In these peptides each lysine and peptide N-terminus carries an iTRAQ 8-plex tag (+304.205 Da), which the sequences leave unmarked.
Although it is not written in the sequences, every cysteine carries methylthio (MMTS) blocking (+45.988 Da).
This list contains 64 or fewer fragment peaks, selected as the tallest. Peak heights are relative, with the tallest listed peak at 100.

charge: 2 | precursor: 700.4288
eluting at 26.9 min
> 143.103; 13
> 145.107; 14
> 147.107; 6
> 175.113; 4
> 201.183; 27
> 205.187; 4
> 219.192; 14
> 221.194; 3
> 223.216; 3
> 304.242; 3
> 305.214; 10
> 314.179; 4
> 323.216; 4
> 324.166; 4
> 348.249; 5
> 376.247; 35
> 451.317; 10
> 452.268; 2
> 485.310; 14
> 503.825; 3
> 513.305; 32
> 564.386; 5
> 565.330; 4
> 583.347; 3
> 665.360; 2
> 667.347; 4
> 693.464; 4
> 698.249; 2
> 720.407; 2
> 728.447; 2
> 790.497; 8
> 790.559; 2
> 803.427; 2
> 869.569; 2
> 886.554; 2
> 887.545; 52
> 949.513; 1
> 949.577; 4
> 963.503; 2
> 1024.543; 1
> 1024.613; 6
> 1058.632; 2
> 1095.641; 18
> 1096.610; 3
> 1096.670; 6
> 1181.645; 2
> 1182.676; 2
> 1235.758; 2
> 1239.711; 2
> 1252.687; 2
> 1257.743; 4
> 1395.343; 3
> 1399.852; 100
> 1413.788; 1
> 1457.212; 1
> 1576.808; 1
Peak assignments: 305.214 whole tag | 348.249 a1 | 376.247 b1 | 451.317 y1 | 485.310 a2 | 513.305 b2 | 790.497 y4 | 887.545 y5 | 1024.613 y6 | 1399.852 p
Best candidate: AHPPELK
Match probability: 0.90
Precursor mass error: -1.0 ppm

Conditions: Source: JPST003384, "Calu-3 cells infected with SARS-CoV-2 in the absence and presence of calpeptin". The biological material was derived from Homo sapiens. Recorded for this sample: strain: Calu-3; material: cells. For digestion, trypsin was used. Note that the instrument was TripleTOF 5600.